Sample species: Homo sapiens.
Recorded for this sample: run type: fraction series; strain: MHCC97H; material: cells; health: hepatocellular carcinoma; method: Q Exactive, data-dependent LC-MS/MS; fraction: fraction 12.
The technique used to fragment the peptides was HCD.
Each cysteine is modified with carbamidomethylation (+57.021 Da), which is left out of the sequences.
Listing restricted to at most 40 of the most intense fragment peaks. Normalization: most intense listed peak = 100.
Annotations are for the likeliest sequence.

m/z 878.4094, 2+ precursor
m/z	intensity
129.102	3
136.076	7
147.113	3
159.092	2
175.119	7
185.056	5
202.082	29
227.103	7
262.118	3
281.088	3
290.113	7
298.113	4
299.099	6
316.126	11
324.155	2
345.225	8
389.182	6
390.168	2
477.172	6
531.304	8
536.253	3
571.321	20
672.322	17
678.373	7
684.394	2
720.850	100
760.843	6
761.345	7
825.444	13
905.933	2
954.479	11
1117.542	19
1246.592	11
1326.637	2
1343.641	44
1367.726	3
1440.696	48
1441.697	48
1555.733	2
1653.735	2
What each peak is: 175.119: y1 | 345.225: y3 | 531.304: y4 | 678.373: y5 | 825.444: y6 | 954.479: y7 | 1117.542: y8 | 1246.592: y9 | 1343.641: y10 | 672.322: y10^2 | 1440.696: y11 | 720.850: y11^2 | 202.082: b2 | 316.126: b3 | 185.056: b2-17 | 298.113: b3-18 | 299.099: b3-17 | 227.103: internal PE | 324.155: internal PPE | 390.168: internal PEY | 136.076: immonium Y | 159.092: immonium W | 1441.697: y11 isotope
Rank 1: NSNPPEYEFFWGLR (confidence 0.99)
Modifications: none
Intensity explained: 84%
Cleavages seen: 11 of 13
Measured neutral mass: 1754.804 Da
Residues whose order the peaks leave open: N1-S2, G12-L13